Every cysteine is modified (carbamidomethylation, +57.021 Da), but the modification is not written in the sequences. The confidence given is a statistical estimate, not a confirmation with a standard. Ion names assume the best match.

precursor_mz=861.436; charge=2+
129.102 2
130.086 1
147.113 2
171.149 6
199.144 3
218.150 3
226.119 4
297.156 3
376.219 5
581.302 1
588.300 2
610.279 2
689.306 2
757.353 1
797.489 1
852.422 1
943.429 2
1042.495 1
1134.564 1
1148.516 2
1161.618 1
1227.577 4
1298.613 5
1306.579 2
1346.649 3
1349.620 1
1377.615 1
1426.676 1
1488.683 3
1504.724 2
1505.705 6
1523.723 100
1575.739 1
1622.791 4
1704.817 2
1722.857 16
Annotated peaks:
- 1523.723: y14
- 1505.705: y14-18
- 171.149: a2
- 1298.613: y12
- 376.219: y4
- 1622.791: y15
- 226.119: internal-PQ
- 1227.577: y11
- 297.156: internal-PQA
- 1346.649: b12
- 199.144: b2
- 218.150: y2
- 610.279: y6
- 943.429: y8
- 147.113: y1
- 1504.724: b14
- 129.102: y1-18
- 1426.676: y13
- 757.353: y7
- 1042.495: y9
- 581.302: internal-PQAGQV
- 852.422: precursor-18^2
- 130.086: y1-17
Top hit: VVPQAGQVWFPDSAAK with a sodium ion in place of a proton (+21.982 Da); the site is not settled, probability 0.90

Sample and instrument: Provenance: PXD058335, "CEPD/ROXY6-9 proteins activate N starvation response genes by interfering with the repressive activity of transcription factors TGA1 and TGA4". Derived from Arabidopsis thaliana. The sample: strain: Col-0; material: root; treatment: biotin 150 µM, 1 h; extract: streptavidin pull-down of biotinylated proteins. The peptides come from proteins digested with trypsin. These spectra were measured on Q Exactive HF. The software merged each recognised isotope cluster into one peak at charge 1.